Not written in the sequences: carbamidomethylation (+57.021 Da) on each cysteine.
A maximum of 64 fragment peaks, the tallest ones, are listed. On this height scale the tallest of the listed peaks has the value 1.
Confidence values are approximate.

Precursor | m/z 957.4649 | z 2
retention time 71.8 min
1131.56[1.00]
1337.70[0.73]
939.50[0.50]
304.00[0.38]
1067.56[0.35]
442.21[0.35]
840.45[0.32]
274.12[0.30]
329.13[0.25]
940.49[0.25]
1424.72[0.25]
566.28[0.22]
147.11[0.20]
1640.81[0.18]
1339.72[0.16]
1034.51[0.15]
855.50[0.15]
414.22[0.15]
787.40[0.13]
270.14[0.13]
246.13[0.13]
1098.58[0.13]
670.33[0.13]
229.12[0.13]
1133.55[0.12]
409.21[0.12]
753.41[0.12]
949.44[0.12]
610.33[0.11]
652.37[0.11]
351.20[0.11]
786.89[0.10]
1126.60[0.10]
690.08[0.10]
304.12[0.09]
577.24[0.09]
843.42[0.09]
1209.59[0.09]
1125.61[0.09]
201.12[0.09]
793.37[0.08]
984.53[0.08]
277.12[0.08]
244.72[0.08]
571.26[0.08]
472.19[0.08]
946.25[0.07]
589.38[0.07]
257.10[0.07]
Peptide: LCSESPDSVVSTTGFSIK
Confidence: 0.99
Precursor error: +3.4 ppm | Share of listed intensity explained: 34% | Bonds covered: 9 of 17 | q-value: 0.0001 | Species: Bos taurus | Neutral mass: 1912.915 Da | Order not fixed by the main ion series: L1-C2, S3-E4, P6-D7, S8-V9, T13-I17
Ions assigned:
1131.56[1.00] ?
1337.70[0.73] y13
939.50[0.50] y9
304.00[0.38] ?
1067.56[0.35] ?
442.21[0.35] ?
840.45[0.32] y8
274.12[0.30] b2
329.13[0.25] ?
940.49[0.25] ?
1424.72[0.25] y14
566.28[0.22] ?
147.11[0.20] y1
1640.81[0.18] y16
1339.72[0.16] ?
1034.51[0.15] ?
855.50[0.15] ?
414.22[0.15] ?
787.40[0.13] ?
270.14[0.13] ?
246.13[0.13] a2
1098.58[0.13] ?
670.33[0.13] ?
229.12[0.13] ?
1133.55[0.12] ?
409.21[0.12] ?
753.41[0.12] y7
949.44[0.12] ?
610.33[0.11] ?
652.37[0.11] y6
351.20[0.11] ?
786.89[0.10] ?
1126.60[0.10] ?
690.08[0.10] ?
304.12[0.09] ?
577.24[0.09] b5
843.42[0.09] ?
1209.59[0.09] ?
1125.61[0.09] y11
201.12[0.09] ?
793.37[0.08] ?
984.53[0.08] ?
277.12[0.08] ?
244.72[0.08] ?
571.26[0.08] ?
472.19[0.08] b4-H2O
946.25[0.07] ?
589.38[0.07] ?
257.10[0.07] ?

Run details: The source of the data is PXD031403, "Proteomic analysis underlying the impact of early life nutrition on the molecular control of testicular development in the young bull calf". Source organism: Bos taurus. Experimental condition: material: testes parenchyma. Digestion of the proteins employed trypsin. Measured on Q Exactive (HCD).